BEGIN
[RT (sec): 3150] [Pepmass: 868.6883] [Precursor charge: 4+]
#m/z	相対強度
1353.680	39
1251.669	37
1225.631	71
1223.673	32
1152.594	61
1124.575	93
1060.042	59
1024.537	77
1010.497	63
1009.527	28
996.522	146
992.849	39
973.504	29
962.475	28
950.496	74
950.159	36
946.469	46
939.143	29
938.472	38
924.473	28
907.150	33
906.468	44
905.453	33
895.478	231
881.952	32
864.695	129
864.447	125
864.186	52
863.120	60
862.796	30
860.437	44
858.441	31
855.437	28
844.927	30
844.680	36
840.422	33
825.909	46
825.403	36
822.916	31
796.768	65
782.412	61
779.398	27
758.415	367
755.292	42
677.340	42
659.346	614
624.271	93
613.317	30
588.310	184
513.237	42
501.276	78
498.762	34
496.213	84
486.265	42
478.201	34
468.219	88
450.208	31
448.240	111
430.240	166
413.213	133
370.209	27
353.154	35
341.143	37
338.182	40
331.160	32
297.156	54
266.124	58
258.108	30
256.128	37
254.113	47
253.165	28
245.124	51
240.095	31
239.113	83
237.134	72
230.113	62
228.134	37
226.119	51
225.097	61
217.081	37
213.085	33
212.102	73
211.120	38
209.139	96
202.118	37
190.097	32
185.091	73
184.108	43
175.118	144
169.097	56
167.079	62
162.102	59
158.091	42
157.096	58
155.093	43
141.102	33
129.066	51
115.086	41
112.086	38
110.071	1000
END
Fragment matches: 175.118 is y1 +R | 430.240 is y4 +PAS | 501.276 is y5 +A | 588.310 is y6 +S | 659.346 is y7 +A | 758.415 is y8 +V | 895.478 is y9 +H | 448.240 is y9++ | 996.522 is y10 +T | 498.762 is y10++ | 1124.575 is y11 +Q | 1225.631 is y12 +T | 613.317 is y12++ | 855.437 is y16++ | 796.768 is y22+++ | 906.468 is y25+++ +LSE | 950.159 is y26+++ +M | 992.849 is y27+++ +Q | 185.091 is b2 +PS | 496.213 is b5 +SSH | 624.271 is b6 +Q | 1353.680 is b12 | 677.340 is b12++ | 825.403 is b15++ +PQA | 881.952 is b16++ +I | 946.469 is b17++ +E | 1010.497 is b18++ +Q | 1060.042 is b19++ +V | 905.453 is b24+++ | 938.472 is b25+++ +V | 158.091 is y1-NH3 | 245.124 is y2-NH3 | 413.213 is y4-NH3 | 167.079 is b2-H2O | 254.113 is b3-H2O | 341.143 is b4-H2O | 478.201 is b5-H2O | 157.096 is a2 | 468.219 is a5 | 864.186 is precursor-H2O++++ | 864.447 is precursor-NH3++++ | 141.102 is int AP-CO | 169.097 is int AP | 202.118 is int QT-CO | 209.139 is int HV-CO | 211.120 is int TH-CO | 212.102 is int QT-H2O | 217.081 is int SE | 225.097 is int SH | 226.119 is int PQ | 228.134 is int QV | 230.113 is int QT | 237.134 is int HV | 239.113 is int TH | 256.128 is int SAP | 258.108 is int EQ | 266.124 is int HQ | 297.156 is int PQA | 331.160 is int TQT | 338.182 is int THV | 353.154 is int SHQ | 486.265 is int SEIR | 110.071 is immonium H | 112.086 is immonium R-NH3 | 825.909 is b15++ M+1 | 864.695 is precursor-NH3++++ M+1 | 950.496 is y26+++ M+1
Potential peptides:
1. PSSSHQMLSEIRPQAIEQVQTQTHVASAPASR [confident, 99%]
Modifications: none
Monoisotopic mass: 3470.7325 Da
Precursor error: -2.4 ppm
Matched intensity: 83%
Cleavages seen: 21 of 31
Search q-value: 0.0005
From protein: AT-rich interactive domain-containing protein 2 (ARID2, Q68CP9)
Residues: 471-502
Observed mass: 3470.724 Da
Order taken from the database: P1-S2, S3-H5, L8-E10, I11-R12, P13-A15, P29-S31

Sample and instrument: The sample comes from Homo sapiens. The proteins had been digested by trypsin. Measured on Q Exactive (HCD).